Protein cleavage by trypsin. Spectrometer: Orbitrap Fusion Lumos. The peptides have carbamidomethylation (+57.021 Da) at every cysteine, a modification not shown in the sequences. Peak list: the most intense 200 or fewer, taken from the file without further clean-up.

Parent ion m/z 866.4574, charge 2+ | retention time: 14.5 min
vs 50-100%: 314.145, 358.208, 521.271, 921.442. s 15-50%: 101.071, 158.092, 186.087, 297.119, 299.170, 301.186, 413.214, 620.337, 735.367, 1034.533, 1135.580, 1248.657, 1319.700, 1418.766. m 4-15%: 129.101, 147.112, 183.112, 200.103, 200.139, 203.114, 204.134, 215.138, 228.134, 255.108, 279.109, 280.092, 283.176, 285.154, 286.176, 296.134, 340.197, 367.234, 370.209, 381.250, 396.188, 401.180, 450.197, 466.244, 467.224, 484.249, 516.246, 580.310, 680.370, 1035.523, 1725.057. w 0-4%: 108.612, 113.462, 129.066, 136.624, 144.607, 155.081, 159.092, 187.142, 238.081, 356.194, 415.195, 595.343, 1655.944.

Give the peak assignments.
m/z 147.112: y1
m/z 204.134: y2
m/z 301.186: y3
m/z 358.208: y4
m/z 521.271: y5
m/z 620.337: y6
m/z 735.367: y7
m/z 921.442: y8
m/z 1034.533: y9
m/z 1135.580: y10
m/z 1248.657: y11
m/z 1319.700: y12
m/z 1418.766: y13
m/z 186.087: b2
m/z 314.145: b3
m/z 413.214: b4
m/z 484.249: b5
m/z 129.101: y1-18
m/z 283.176: y3-18
m/z 340.197: y4-18
m/z 296.134: b3-18
m/z 297.119: b3-17
m/z 396.188: b4-17
m/z 466.244: b5-18
m/z 467.224: b5-17
m/z 580.310: b6-17
m/z 680.370: b7-18
m/z 158.092: a2
m/z 155.081: int. GP
m/z 187.142: int. LT-28
m/z 200.103: int. AQ
m/z 200.139: int. QV-28
m/z 215.138: int. LT
m/z 228.134: int. QV
m/z 286.176: int. ALT
m/z 299.170: int. AQV
m/z 370.209: int. AQVA
m/z 401.180: int. WDV
m/z 415.195: int. IWD
m/z 516.246: int. TIWD
m/z 101.071: imm(Q)
m/z 159.092: imm(W)

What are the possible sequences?
NAQVALTIWDVYGPGK (prob. 0.99)

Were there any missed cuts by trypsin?
Zero.

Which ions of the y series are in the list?
y1, y2, y3, y4, y5, y6, y7, y8, y9, y10, y11, y12 and y13.

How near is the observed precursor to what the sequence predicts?
The calculated m/z equals 866.4569; accordingly, the error equals +0.6 ppm.